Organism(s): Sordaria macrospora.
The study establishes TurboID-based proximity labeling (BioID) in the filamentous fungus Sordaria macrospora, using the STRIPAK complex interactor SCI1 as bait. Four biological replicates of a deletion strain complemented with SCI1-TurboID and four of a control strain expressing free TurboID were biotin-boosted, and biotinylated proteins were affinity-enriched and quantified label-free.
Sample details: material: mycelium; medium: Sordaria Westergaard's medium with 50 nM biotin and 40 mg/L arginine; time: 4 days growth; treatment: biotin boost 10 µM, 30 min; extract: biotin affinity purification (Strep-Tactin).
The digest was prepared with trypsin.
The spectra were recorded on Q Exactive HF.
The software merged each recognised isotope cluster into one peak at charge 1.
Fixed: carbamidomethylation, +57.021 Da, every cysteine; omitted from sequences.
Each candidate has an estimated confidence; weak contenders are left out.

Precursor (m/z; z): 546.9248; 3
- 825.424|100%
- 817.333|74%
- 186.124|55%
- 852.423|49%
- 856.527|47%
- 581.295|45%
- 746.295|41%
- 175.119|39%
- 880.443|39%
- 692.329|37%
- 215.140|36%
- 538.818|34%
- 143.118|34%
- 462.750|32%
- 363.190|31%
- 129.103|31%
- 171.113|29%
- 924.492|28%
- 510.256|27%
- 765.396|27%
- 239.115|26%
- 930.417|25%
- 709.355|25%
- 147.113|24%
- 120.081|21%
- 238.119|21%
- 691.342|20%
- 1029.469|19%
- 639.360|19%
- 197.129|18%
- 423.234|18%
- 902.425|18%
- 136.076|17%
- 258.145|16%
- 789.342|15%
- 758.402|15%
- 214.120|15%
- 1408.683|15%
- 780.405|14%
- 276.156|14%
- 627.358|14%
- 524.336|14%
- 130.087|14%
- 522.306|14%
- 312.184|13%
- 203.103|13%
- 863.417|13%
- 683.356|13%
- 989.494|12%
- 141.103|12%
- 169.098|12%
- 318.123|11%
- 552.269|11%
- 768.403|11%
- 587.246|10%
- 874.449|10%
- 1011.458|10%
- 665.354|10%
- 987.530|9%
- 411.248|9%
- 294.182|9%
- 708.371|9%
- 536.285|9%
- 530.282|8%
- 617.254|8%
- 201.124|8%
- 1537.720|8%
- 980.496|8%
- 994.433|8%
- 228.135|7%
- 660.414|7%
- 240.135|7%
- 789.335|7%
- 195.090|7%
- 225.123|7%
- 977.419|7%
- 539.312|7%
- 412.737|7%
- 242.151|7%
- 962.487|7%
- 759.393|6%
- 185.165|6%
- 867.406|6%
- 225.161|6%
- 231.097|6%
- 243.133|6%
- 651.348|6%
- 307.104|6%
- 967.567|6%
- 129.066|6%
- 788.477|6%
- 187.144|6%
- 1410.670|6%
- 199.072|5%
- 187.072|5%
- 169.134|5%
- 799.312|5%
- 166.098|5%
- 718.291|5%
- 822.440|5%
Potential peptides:
1. TEDRDEALQAFSEK [secure]
Mods: none
Molecular formula: C68H107N19O28
Calculated mass: 1637.7533 Da
Mass error: -0.4 ppm
Intensity explained: 31%
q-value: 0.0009
Protein: Uncharacterized protein (SMACR_05937, A0A8S8ZE80)
Observed mass: 1637.753 Da
Order taken from the database: D3-D5
Ion assignments:
817.333 → b7+
581.295 → y5+
746.295 → b6+
692.329 → y6-NH3+
363.190 → y3+
129.103 → y1-H2O+
510.256 → y4+
930.417 → b8+
709.355 → y6+
147.113 → y1+
120.081 → F immonium
691.342 → y6-H2O+
902.425 → a8+
258.145 → y2-H2O+
789.342 → a7+
1408.683 → y12+
276.156 → y2+
130.087 → y1-NH3+
203.103 → a2+
617.254 → b5+
1537.720 → y13+
231.097 → b2+
799.312 → b7-H2O+
822.440 → y7+